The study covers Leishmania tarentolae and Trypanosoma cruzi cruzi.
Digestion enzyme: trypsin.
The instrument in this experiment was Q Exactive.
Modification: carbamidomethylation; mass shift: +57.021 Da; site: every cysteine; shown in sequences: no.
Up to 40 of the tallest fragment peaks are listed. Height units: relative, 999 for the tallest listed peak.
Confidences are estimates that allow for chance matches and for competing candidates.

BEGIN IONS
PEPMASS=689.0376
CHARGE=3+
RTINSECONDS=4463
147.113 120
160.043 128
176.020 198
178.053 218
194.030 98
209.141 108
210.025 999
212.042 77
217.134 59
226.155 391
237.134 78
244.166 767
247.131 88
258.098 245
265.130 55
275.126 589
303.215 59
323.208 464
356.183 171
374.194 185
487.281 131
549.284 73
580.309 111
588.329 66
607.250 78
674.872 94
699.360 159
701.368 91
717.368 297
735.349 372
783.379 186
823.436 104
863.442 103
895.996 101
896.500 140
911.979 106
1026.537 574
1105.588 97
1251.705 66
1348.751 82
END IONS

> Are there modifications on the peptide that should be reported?
None.

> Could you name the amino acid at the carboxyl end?
It is lysine (K).

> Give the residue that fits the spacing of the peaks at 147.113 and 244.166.
The match is proline (P): gap 97.053, residue mass 97.053.

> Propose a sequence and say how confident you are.
#1 HHVLTEPPKPVEWRDPK	confident

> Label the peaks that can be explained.
147.113 (y1), 209.141 (internal HV-CO), 226.155 (y2-H2O), 237.134 (internal HV), 244.166 (y2), 247.131 (a2), 275.126 (b2), 323.208 (internal PPK), 356.183 (b3-H2O), 374.194 (b3), 487.281 (b4), 588.329 (b5), 674.872 (y11++), 699.360 (b6-H2O), 701.368 (y5), 717.368 (b6), 783.379 (internal PVEWRD), 895.996 (y15++), 896.500 (y15++ isotope), 1026.537 (y8), 1348.751 (y11)

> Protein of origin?
Chromosome passenger complex (CPC) protein INCENP N terminal (LtaPh_3539500, A0A640KUY9, Leishmania tarentolae), residues 26 to 42.